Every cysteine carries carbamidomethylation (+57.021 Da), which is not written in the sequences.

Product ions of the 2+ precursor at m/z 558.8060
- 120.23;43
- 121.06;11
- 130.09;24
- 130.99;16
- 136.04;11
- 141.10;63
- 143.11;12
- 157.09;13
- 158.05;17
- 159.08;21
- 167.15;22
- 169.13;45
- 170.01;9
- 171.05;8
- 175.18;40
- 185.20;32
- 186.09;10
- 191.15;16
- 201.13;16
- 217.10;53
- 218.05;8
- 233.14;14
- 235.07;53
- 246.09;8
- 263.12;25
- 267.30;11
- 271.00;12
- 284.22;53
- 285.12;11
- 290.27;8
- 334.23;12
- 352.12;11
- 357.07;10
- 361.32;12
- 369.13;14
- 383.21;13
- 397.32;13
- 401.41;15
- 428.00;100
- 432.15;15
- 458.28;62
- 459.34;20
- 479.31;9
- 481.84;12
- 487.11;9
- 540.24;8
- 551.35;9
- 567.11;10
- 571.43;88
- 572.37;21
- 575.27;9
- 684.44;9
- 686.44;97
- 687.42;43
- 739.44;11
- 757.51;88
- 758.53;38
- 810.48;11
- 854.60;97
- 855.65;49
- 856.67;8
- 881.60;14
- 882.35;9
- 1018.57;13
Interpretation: FDPADLGLLR
Reliability: 99%
Theoretical neutral mass: 1115.5975 Da | Mass error: -0.1 ppm | Explained intensity: 52% | Backbone bonds with an ion: 7 of 9 | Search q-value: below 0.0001 | Source protein: Nicotinate phosphoribosyltransferase (MSMEI_4784, I7G6B0) | Protein's organism: Mycolicibacterium smegmatis | Residues the ladder does not order: F1-D2
Peaks accounted for: y(1) (175.18); y(3) (401.41); y(4) (458.28); y(5) (571.43); y(6) (686.44); y(7) (757.51); y(8) (854.60); y(8)^2 (428.00); b(2) (263.12); y(1)-H2O (157.09); y(7)-H2O (739.44); a(2) (235.07); y(4) isotope (459.34); y(5) isotope (572.37); y(6) isotope (687.42); y(7) isotope (758.53); y(8) isotope (855.65)

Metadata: The biological material was derived from Mycolicibacterium smegmatis. Recorded for this sample: material: whole cells; medium: Middlebrook 7H9; time: mid-exponential phase (OD600 0.8); genotype: wild type. Proteolysis: trypsin. Note that the instrument was Orbitrap Fusion. MS2 resolution: low (0.5 m/z tolerance).